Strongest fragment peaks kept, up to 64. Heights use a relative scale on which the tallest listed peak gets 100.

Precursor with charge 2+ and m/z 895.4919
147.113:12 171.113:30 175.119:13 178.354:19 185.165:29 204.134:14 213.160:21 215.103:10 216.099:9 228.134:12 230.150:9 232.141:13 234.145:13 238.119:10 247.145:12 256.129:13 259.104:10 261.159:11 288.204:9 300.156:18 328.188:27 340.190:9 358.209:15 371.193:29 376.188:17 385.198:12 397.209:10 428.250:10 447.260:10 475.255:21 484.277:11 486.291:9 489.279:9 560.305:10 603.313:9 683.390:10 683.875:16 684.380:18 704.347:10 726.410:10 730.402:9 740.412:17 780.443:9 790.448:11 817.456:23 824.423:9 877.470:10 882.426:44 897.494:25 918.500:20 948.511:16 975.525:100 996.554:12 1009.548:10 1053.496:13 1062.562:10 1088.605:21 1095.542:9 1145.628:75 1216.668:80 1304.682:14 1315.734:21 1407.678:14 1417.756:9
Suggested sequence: VDIFVAGIGTGGTITGVGR (secure)
Formula: C79H132N22O25
Calculated mass: 1788.9734 Da
Matched intensity: 42%
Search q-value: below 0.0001
What each peak is: 175.119 [y1 +R]; 232.141 [y2 +G]; 489.279 [y5 +TGV]; 817.456 [y9]; 918.500 [y10 +T]; 975.525 [y11 +G]; 1088.605 [y12 +I]; 1145.628 [y13 +G]; 1216.668 [y14 +A]; 1315.734 [y15 +V]; 215.103 [b2 +VD]; 328.188 [b3 +I]; 475.255 [b4 +F]; 447.260 [a4]; 216.099 [int GTG]; 228.134 [int VAG]; 376.188 [int DIF]

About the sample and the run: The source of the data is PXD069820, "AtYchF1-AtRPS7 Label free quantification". The sample material stems from Arabidopsis thaliana. The sample: material: whole seedlings; time: 11 days old. The protein sample was treated with trypsin for digestion. Mass spectrometer Orbitrap Fusion Lumos, fragmentation HCD.